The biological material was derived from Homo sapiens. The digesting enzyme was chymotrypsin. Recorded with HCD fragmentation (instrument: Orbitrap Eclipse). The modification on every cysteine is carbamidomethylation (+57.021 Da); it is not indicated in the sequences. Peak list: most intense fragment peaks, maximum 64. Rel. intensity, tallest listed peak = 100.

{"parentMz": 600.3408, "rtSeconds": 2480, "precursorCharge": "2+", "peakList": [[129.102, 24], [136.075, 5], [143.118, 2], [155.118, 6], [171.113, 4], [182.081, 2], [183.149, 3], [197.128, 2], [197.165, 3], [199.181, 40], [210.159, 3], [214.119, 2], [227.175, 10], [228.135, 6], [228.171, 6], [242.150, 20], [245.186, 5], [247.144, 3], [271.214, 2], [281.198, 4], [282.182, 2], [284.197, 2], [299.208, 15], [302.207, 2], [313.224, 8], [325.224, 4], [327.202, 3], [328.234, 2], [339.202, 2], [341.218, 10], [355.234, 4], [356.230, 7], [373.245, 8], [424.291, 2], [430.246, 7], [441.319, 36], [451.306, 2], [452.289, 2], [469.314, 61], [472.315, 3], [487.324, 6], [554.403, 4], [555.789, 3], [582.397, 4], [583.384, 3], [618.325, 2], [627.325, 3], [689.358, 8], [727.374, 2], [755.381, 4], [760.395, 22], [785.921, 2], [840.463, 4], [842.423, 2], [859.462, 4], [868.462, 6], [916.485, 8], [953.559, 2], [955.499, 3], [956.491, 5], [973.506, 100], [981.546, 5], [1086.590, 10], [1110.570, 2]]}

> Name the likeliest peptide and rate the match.
IIGGVAARDQLS
Certainty: almost certain, 99%

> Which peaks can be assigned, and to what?
618.325 y5 | 689.358 y6 | 760.395 y7 | 859.462 y8 | 916.485 y9 | 973.506 y10 | 1086.590 y11 | 227.175 b2 | 284.197 b3 | 341.218 b4 | 981.546 b10 | 955.499 y10-H2O | 199.181 a2 | 313.224 a4 | 953.559 a10 | 143.118 int(IG-CO) | 171.113 int(IG) | 214.119 int(GGV) | 228.135 int(IGG) | 242.150 int(QL) | 327.202 int(IGGV)

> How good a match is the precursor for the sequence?
The expected m/z is 600.3408, making the error +0.1 ppm.